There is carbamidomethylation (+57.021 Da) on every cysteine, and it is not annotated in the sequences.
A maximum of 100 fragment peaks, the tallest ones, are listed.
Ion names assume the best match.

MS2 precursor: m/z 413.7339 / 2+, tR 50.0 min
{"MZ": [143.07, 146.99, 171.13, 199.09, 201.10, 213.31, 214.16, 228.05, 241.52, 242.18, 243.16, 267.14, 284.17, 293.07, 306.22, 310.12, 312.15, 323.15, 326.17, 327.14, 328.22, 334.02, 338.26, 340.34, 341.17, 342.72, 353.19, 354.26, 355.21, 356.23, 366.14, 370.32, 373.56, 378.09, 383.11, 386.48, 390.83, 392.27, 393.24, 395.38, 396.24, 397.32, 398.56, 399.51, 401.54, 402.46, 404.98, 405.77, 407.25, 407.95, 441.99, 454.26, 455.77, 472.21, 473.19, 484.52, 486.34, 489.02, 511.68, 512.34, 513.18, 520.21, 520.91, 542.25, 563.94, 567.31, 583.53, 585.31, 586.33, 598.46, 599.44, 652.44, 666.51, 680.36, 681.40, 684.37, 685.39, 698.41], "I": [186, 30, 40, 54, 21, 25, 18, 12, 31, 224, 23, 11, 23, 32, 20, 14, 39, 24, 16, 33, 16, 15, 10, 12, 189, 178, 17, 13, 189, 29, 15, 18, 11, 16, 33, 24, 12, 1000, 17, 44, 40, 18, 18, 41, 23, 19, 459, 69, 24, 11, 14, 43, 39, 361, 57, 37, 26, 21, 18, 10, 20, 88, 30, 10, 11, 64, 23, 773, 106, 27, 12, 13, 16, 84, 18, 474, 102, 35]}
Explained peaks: [(284.17, "y2 +HK"), (341.17, "y3 +G"), (472.21, "y4 +M"), (585.31, "y5 +I"), (684.37, "y6 +V"), (342.72, "y6++"), (143.07, "b1 +[Carbamyl]-V"), (242.18, "b2 +V"), (355.21, "b3 +I"), (486.34, "b4 +M"), (680.36, "b6 +GH"), (323.15, "y3-H2O"), (567.31, "y5-H2O"), (327.14, "a3"), (404.98, "p-H2O++"), (356.23, "b3 iso1"), (473.19, "y4 iso1"), (586.33, "y5 iso1"), (681.40, "b6 iso1"), (685.39, "y6 iso1")]
Peptide matches:
* [Carbamyl]-VVIMGHK (confidence 85%)
Mods: carbamylation on the N-terminus
Elemental formula: C36H63N11O9S
Calculated monoisotopic mass: 825.4531 Da
Precursor mass error: +0.2 ppm
Share of listed intensity explained: 60%
Backbone bonds with an ion: 6 of 6
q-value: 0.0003
Order not shown by the fragments: none

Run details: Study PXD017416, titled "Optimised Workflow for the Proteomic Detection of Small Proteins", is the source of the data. The sample originates from Bacillus subtilis subsp. subtilis str. 168. Experimental condition: strain: 168 trp+; material: cells; extract: Lys-C digest; method: LTQ Orbitrap Elite, CID. Method used for fragmentation: CID. Fragment tolerance: 0.5 m/z.